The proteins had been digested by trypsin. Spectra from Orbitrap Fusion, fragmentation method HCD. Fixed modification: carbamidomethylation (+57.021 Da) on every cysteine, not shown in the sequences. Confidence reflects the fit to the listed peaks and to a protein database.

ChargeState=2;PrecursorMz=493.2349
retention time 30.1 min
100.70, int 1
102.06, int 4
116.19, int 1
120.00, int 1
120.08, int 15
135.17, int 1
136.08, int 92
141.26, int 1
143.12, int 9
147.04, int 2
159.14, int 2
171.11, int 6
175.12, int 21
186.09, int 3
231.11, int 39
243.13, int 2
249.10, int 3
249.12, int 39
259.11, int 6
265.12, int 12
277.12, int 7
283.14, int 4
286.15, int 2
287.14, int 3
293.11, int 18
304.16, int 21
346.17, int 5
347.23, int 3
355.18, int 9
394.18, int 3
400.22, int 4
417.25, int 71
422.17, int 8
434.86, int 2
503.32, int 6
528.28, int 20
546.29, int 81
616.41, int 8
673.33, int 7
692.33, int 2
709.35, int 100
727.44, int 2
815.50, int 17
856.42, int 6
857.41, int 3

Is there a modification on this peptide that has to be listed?
Yes. On the peptide: deamidation on Q4.

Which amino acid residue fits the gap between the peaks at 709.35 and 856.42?
Spacing 147.07 -> phenylalanine (F), residue mass 147.07.

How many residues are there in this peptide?
Its length is 7 residues.

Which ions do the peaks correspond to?
y5	709.35
Imm-Y	136.08
y4	546.29
y3	417.25
a2	249.12
y2	304.16
y1	175.12
y4-H2O	528.28
internal-YQ(+0.98)	293.11
Imm-F	120.08
internal-YQ(+0.98)-CO	265.12
y5^2+	355.18
b3-H2O	422.17
b2	277.12
b2-H2O	259.11
y6	856.42
y5-H2O^2+	346.17
y3-NH3	400.22
a1	102.06
y2-NH3	287.14
internal-Q(+0.98)L	243.13
y2-H2O	286.15
y5-NH3	692.33

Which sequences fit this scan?
EFYQ(+0.98)LER
ID confidence: 0.99

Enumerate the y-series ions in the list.
y1, y2, y3, y4, y5 and y6.